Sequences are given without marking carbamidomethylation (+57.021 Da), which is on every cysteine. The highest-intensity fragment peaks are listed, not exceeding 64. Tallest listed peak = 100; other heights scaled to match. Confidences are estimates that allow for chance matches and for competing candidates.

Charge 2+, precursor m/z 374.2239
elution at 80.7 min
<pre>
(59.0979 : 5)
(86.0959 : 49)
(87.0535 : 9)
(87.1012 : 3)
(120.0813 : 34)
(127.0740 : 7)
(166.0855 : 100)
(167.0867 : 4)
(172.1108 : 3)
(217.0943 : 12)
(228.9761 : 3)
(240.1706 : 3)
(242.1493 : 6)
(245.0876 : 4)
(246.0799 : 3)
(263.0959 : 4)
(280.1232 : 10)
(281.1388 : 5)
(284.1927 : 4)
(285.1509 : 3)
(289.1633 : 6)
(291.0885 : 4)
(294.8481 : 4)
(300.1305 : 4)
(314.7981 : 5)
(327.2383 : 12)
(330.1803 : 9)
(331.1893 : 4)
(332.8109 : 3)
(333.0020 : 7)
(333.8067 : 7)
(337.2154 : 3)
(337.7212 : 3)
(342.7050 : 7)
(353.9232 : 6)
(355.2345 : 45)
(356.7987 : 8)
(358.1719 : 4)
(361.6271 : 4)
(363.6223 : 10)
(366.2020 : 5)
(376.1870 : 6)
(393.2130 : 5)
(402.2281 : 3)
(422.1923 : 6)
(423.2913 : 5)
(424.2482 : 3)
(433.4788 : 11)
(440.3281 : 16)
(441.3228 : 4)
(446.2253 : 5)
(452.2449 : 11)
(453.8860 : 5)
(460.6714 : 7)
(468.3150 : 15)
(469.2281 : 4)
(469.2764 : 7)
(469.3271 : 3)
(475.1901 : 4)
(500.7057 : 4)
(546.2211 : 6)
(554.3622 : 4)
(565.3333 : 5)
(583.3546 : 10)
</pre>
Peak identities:
- 86.0959: Imm-L/I
- 87.0535: Imm-N
- 120.0813: Imm-F
- 166.0855: y1
- 167.0867: y1 isotope
- 242.1493: GLA internal
- 284.1927: b3
- 327.2383: a4
- 355.2345: b4
- 376.1870: y3-NH3
- 393.2130: y3
- 468.3150: b5
- 565.3333: b6-NH3
Peptide call: LGLALNF
Confidence in the match: 70%
Could also be: nothing close

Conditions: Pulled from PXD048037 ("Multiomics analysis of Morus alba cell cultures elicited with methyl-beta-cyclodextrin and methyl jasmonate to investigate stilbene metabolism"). The specimen is from Morus alba. Experimental condition: material: suspension culture cells; extract: total protein, phenol extraction, tryptic digest. Proteins were cut into peptides with trypsin. Data were collected with CID fragmentation on 6550 iFunnel Q-TOF LC/MS.